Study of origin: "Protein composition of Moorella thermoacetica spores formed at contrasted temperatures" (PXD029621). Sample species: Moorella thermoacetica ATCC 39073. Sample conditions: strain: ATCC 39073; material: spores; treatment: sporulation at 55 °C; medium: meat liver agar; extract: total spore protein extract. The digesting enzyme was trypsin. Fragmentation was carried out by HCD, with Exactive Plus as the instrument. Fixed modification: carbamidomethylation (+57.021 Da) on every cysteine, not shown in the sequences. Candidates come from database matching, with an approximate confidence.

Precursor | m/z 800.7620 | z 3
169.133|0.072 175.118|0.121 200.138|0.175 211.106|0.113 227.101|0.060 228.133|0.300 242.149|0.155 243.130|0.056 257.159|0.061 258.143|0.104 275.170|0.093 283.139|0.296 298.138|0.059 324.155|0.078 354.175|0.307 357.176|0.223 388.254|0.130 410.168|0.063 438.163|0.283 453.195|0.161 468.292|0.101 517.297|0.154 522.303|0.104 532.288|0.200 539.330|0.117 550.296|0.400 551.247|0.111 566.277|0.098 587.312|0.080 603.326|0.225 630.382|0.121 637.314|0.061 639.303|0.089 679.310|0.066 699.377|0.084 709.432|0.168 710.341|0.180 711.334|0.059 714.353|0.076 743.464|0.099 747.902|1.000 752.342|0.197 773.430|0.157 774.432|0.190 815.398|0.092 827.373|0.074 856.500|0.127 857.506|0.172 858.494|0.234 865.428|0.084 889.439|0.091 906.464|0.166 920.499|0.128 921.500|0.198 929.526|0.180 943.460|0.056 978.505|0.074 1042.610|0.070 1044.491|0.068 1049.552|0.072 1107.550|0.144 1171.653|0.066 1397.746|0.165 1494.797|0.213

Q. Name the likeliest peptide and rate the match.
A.
1) NLEPGQAPVPPEELADLLELQK, probability 0.99

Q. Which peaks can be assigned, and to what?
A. 200.138 a2 | 211.106 b2-NH3 | 227.101 internal EP | 228.133 b2 | 242.149 internal LQ | 257.159 y2-H2O | 258.143 y2-NH3 | 275.170 y2 | 283.139 internal PGQ | 324.155 internal PPE | 354.175 internal PGQA | 357.176 b3 | 388.254 y3 | 453.195 internal PPEE | 517.297 y4 | 550.296 internal PGQAPV | 566.277 internal PPEEL | 630.382 y5 | 637.314 internal PPEELA | 639.303 b6 | 699.377 y12(2+) | 710.341 b7 | 743.464 y6 | 747.902 y13(2+) | 858.494 y7 | 889.439 b9-NH3 | 906.464 b9 | 929.526 y8 | 1042.610 y9 | 1171.653 y10 | 1397.746 y12 | 1494.797 y13

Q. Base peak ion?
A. m/z 747.902 = y13(2+); the last 13 residues (PPEELADLLELQK), charge 2+.

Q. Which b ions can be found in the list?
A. b2, b3, b6, b7 and b9.

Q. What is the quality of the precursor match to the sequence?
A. The calculated value is m/z 800.7601, and the resulting error is +2.4 ppm.